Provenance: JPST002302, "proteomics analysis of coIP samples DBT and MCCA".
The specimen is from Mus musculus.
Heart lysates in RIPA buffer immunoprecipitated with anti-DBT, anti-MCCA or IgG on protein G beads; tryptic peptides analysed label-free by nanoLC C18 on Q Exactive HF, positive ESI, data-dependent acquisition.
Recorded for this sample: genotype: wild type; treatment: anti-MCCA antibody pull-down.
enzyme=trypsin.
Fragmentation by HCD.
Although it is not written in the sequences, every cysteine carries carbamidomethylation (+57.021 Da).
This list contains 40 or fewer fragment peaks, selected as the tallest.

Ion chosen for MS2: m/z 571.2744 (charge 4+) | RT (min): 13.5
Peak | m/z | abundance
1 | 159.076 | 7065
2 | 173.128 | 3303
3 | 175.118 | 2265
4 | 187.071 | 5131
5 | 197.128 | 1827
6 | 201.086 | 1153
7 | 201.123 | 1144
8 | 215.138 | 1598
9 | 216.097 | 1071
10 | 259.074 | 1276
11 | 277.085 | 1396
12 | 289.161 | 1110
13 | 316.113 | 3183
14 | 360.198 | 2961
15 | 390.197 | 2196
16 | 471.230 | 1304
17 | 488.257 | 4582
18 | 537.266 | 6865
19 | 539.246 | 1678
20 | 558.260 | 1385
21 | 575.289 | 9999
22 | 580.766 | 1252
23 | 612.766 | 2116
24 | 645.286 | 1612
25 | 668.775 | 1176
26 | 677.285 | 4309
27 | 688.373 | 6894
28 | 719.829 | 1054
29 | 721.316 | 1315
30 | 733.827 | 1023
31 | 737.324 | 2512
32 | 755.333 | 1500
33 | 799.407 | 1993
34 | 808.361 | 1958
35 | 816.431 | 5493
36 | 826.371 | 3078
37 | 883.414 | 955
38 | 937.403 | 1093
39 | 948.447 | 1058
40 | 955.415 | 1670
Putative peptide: KKM[Dioxidation]EGDLNEM[Oxidation]EIQLSQANR
Est. probability: 0.85
Lower-ranked matches: something unlisted [0.15]
Intensity explained: 68%; Cleavages seen: 12 of 18
Assignments: y5 at 575.289 | internal-EG-CO at 159.076 | y6 at 688.373 | y7 at 816.431 | internal-EG at 187.071 | y4 at 488.257 | b11++ at 677.285 | internal-LS-CO at 173.128 | y3 at 360.198 | y1 at 175.118 | b10++ at 612.766 | y7-NH3 at 799.407 | b9++ at 539.246 | internal-EM[Oxidation] at 277.085 | y5-NH3 at 558.260 | b6 at 721.316 | y4-NH3 at 471.230 | internal-EM[Oxidation]-H2O at 259.074 | b11-NH3++ at 668.775 | internal-LS at 201.123 | y2 at 289.161 | internal-SQ at 216.097 | b8 at 948.447 | b12++ at 733.827